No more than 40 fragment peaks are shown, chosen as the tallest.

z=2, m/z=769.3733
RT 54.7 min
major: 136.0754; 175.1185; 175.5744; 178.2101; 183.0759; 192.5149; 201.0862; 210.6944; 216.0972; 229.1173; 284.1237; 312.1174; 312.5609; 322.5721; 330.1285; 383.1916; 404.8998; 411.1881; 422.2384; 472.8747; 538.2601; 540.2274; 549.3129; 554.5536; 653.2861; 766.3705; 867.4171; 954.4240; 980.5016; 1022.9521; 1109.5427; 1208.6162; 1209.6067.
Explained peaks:
175.1185  y1 +R
538.2601  y4 +DFT
653.2861  y5 +D
766.3705  y6 +L
867.4171  y7 +T
980.5016  y8 +L
1109.5427  y9 +E
1208.6162  y10 +V
201.0862  b2 +EA
330.1285  b3 +E
183.0759  b2-H2O
312.1174  b3-H2O
411.1881  b4-H2O
540.2274  b5-H2O
229.1173  int. EV
Ranking:
1. EAEVELTLDDFTR (99%)
PTMs: none; Chemical formula: C66H104N16O26; Theoretical neutral mass: 1536.7308 Da; Explained intensity: 66%; Bonds covered: 9 of 12; Source protein: Dihydroxy-acid dehydratase (ilvD, I7FCR6); Position in protein: 299-311; Protein's organism: Mycolicibacterium smegmatis; Stretches of unproven order: E1-A2, D10-T12

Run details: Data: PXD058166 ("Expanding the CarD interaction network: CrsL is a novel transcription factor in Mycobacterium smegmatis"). Source organism: Mycolicibacterium smegmatis. Anti-FLAG M2 resin immunoprecipitation from lysates, elution with 3x FLAG peptide, tryptic digestion; nanoLC on Acclaim PepMap100 50 cm column coupled to Orbitrap Fusion Lumos, label-free. Sample details: material: cells; genotype: CarD-FLAG; treatment: anhydrotetracycline induction; dose: 1 ng/mL anhydrotetracycline; time: stationary phase (24 h); medium: Middlebrook 7H9 with 0.2% glycerol and 0.05% Tween 80; extract: anti-FLAG immunoprecipitation eluate. enzyme=trypsin. Mass spectrometer: Orbitrap Fusion Lumos. Fragmentation method: HCD.